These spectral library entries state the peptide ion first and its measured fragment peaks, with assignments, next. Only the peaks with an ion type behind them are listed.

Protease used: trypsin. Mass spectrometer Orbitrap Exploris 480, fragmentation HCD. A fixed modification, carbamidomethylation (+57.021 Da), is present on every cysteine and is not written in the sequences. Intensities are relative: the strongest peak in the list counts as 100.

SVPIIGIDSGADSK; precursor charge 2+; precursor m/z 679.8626
101.071, 14 GA-28 internal
129.066, 20 GA internal
129.102, 13 y1-18
147.113, 13 y1
159.113, 35 a2
183.149, 74 PI-28 internal
187.107, 12 b2
211.144, 73 PI internal
234.144, 13 y2
284.161, 9 b3
324.227, 18 PII internal
381.249, 7 PIIG internal
397.243, 6 b4
564.260, 12 y6
586.810, 75 y12^2+
792.374, 12 y8
849.393, 84 y9
962.478, 100 y10
1075.563, 12 y11
1172.612, 28 y12
ID confidence: 99%

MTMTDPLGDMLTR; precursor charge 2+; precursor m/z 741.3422
104.053, 20 M immonium
175.119, 7 y1
205.100, 12 a2
215.084, 15 b2-18
233.095, 19 b2
346.122, 10 b3-18
692.341, 12 y6
902.479, 100 y8
1017.497, 21 y9
1118.546, 18 y10
1249.596, 10 y11
ID confidence: 99%

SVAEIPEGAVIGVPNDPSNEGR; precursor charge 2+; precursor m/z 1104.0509
159.113, 4 a2
175.119, 3 y1
187.108, 9 b2
201.087, 14 AE internal
232.140, 4 y2
258.145, 12 b3
314.172, 10 AEI internal
355.162, 8 PEGA internal
359.190, 6 a4
369.175, 8 b4-18
387.187, 61 b4
454.227, 16 PEGAV internal
472.277, 10 a5
482.262, 11 b5-18
500.271, 17 b5
567.314, 16 PEGAVI internal
659.311, 51 y6
854.421, 23 b9
953.495, 10 b10
985.434, 100 y9
1066.582, 5 b11
1084.495, 8 y10
1123.604, 4 b12
1141.522, 42 y11
1222.669, 8 b13
1254.609, 24 y12
1353.676, 11 y13
1481.737, 7 y15
1707.843, 70 y17
ID confidence: 99%

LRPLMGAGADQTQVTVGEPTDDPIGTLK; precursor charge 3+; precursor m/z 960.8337
101.071, 8 Q immonium
201.123, 10 y4-17^2+
230.113, 7 QT internal
253.165, 15 b2-17
270.192, 17 b2
418.266, 9 y4
528.780, 19 y10^2+
555.791, 5 b11^2+
597.305, 8 b12-18^2+
606.313, 11 b12^2+
611.373, 9 b5
628.402, 37 y6
661.338, 10 b13-18^2+
670.342, 20 b13^2+
719.876, 18 b14^2+
739.424, 9 b7
743.428, 11 y7
761.394, 28 b15-18^2+
770.402, 14 b15^2+
810.927, 7 b16-18^2+
848.444, 6 b17^2+
867.490, 8 b9
982.514, 13 b10
1056.555, 100 y10
1110.575, 11 b11
1185.596, 14 y11
1211.616, 12 b12
1224.612, 6 y12-18
1242.620, 89 y12
1339.674, 13 b13
1341.685, 22 y13
1438.742, 16 b14
1442.738, 32 y14
1539.802, 5 b15
1541.805, 9 y15
1824.928, 7 b18
ID confidence: 99%